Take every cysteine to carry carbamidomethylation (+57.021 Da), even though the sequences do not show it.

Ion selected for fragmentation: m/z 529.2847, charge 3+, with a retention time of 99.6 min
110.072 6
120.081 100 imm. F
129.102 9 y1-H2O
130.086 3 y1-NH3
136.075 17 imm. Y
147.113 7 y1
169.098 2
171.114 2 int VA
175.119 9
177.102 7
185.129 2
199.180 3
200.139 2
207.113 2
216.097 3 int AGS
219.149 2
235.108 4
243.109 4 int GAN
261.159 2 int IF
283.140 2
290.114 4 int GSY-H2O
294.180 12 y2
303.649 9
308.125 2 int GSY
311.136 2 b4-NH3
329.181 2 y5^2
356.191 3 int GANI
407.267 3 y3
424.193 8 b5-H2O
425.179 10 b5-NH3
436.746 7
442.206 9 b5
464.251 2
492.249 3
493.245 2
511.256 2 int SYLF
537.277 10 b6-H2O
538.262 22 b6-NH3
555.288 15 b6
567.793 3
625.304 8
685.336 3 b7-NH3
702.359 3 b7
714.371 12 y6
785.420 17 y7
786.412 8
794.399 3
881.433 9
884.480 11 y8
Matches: {"QAGANIFVAGSYLFK": "99%"}
Elemental formula: C75H112N18O20 | Mass error: +1.4 ppm | Matched intensity: 76% | Bond coverage: 9 of 14 | Protein match: Ribulose-phosphate 3-epimerase (rpe, A0AAX1K1K1) | Residues: 189-203 | Organism: Streptococcus mutans | Neutral mass: 1584.832 Da

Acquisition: Sample origin: Streptococcus mutans serotype C. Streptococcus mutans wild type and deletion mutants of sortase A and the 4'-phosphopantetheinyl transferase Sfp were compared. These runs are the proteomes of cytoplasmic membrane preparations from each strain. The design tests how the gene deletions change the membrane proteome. Conditions of this sample: material: cytoplasmic membrane; medium: Terleckyj defined medium; genotype: srtA deletion. Cleavage enzyme: trypsin. Mass spectrometer: Q Exactive HF.